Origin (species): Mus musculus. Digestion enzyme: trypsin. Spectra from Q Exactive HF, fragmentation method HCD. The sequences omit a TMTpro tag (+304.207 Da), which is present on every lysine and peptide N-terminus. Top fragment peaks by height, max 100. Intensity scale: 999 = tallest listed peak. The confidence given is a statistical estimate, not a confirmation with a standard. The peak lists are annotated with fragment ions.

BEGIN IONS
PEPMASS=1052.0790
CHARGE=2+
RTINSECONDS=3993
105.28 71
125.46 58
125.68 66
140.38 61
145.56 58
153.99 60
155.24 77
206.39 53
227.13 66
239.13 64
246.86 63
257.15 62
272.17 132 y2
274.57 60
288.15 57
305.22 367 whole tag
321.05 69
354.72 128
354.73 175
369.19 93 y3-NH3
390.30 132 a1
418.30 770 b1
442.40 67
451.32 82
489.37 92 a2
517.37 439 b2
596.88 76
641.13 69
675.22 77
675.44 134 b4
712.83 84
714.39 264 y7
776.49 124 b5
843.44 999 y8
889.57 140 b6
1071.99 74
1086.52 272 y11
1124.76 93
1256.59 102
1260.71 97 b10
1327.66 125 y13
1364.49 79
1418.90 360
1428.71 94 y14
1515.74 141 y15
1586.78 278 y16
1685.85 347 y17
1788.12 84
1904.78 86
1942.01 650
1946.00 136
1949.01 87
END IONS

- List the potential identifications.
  {"LVASTLQGADELAGSNPR": 0.99}

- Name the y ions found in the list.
  y2, y7, y8, y11, y13, y14, y15, y16 and y17.

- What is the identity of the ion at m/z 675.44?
  Peak at m/z 675.44, assigned b4: the first 4 residues (LVAS), charge 1+.

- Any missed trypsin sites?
  No site was missed.

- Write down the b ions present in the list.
  b1, b2, b4, b5, b6 and b10.